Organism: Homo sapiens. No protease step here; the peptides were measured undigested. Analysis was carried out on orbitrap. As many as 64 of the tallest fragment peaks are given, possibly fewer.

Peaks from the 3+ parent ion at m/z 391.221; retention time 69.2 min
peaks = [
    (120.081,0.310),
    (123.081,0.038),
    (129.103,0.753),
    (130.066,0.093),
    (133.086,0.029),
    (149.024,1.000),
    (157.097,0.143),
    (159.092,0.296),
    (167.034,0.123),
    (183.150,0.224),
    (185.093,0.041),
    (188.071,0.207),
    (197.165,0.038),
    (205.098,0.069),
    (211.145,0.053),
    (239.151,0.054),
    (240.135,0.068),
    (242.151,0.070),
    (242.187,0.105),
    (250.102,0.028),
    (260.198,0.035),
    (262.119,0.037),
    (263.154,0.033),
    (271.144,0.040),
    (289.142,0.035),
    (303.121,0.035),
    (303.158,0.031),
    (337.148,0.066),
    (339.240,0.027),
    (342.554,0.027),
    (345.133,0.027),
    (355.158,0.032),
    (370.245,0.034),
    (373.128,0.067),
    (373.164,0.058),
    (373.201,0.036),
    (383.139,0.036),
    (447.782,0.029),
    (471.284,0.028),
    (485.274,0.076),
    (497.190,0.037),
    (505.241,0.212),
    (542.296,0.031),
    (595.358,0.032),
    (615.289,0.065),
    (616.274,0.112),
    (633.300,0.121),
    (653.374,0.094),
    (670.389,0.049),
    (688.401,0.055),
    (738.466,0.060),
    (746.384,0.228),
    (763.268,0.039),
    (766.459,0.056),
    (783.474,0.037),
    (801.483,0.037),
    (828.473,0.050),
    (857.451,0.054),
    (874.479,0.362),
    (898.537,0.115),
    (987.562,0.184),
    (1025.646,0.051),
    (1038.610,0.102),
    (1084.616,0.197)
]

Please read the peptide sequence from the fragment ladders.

The precursor ion (m/z 391.221, charge 3+) has a neutral mass of 1170.641 Da.

y ladder, read from the C-terminal end, beginning with water plus a proton (19.018):
y1 205.098: +186.080 = W
y2 262.119: +57.021 = G
y4 505.241: +243.122 = a gap consistent with D + K, or R + S
y5 633.300: +128.059 = Q
y6 746.384: +113.084 = L/I
y7 874.479: +128.095 = K
y8 987.562: +113.083 = L/I
y9 1084.616: +97.054 = P
What is left from the last y ion to MH+: 87.03 = S

These singly charged ions give only part of the sequence: SPLKLQ(243.122 Da)GW. Any L could be I.

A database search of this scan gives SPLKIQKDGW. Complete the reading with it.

243.122 = KD (calculated 243.122)
The whole peptide comes to 1170.640 Da, against 1170.641 measured.

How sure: secure
Assignments: 205.098 (y1) | 262.119 (y2) | 505.241 (y4) | 633.300 (y5) | 746.384 (y6) | 874.479 (y7) | 987.562 (y8) | 1084.616 (y9) | 185.093 (b2) | 615.289 (y5-H2O) | 616.274 (y5-NH3) | 857.451 (y7-NH3) | 157.097 (a2) | 339.240 (internal PLK) | 370.245 (internal KIQ) | 485.274 (internal IQKD) | 159.092 (imm(W))